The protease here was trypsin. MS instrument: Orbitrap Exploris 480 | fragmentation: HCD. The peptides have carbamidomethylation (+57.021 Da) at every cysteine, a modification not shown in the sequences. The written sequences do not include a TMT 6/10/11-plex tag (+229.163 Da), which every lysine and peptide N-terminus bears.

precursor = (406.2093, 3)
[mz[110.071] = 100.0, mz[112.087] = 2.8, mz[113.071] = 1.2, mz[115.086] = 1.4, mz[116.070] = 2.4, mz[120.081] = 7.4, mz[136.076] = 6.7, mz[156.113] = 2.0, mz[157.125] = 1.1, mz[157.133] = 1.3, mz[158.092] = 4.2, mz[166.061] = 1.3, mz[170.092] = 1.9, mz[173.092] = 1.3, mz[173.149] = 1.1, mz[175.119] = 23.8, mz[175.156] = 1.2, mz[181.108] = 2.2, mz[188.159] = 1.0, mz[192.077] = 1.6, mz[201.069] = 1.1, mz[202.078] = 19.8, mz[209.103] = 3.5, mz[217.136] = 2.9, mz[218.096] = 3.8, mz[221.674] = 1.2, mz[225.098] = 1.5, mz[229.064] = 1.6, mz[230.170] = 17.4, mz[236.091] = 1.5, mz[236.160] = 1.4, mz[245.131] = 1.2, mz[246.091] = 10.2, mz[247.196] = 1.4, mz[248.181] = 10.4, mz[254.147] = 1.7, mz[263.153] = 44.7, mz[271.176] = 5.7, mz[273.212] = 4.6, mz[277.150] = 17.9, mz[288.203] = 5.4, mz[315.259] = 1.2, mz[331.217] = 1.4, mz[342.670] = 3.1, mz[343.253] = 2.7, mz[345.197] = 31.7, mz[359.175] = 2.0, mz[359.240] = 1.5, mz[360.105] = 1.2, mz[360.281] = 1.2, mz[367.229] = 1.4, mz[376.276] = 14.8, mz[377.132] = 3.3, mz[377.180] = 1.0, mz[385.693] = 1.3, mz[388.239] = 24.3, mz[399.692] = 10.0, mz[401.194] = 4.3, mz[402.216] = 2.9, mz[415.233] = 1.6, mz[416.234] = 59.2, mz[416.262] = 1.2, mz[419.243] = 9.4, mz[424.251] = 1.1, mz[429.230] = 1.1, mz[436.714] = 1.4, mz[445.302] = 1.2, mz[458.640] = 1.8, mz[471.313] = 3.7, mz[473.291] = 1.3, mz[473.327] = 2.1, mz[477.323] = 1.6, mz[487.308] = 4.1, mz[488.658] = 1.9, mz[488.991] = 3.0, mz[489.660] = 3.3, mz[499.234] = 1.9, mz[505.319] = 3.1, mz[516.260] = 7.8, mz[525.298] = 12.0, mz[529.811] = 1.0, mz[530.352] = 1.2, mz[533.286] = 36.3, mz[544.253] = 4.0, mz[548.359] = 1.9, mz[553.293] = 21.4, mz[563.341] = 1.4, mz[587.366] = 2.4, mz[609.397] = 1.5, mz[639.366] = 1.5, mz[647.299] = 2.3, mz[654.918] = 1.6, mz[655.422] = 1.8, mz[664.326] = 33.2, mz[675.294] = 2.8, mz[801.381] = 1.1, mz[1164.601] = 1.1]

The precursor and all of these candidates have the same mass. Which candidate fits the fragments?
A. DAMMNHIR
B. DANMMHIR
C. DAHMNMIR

Option C. The b and y ion matches total 7 for A, 7 for B and 14 for C.

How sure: 99%
Fragment matches:
* 110.071 = Imm-H
* 112.087 = Imm-R-NH3
* 158.092 = y1-NH3
* 175.119 = y1
* 181.108 = internal-AH-CO
* 209.103 = internal-AH
* 217.136 = internal-MI-CO
* 218.096 = internal-MN-CO
* 230.170 = whole tag
* 245.131 = internal-MI
* 246.091 = internal-MN
* 271.176 = y2-NH3
* 277.150 = b3++
* 288.203 = y2
* 342.670 = b4++
* 345.197 = b1
* 359.175 = internal-NMI
* 377.132 = internal-MNM
* 388.239 = a2
* 399.692 = b5++
* 401.194 = y6++
* 402.216 = y3-NH3
* 416.234 = b2
* 419.243 = y3
* 436.714 = y7++
* 516.260 = y4-NH3
* 525.298 = a3
* 533.286 = y4
* 553.293 = b3
* 647.299 = y5-NH3
* 664.326 = y5
* 801.381 = y6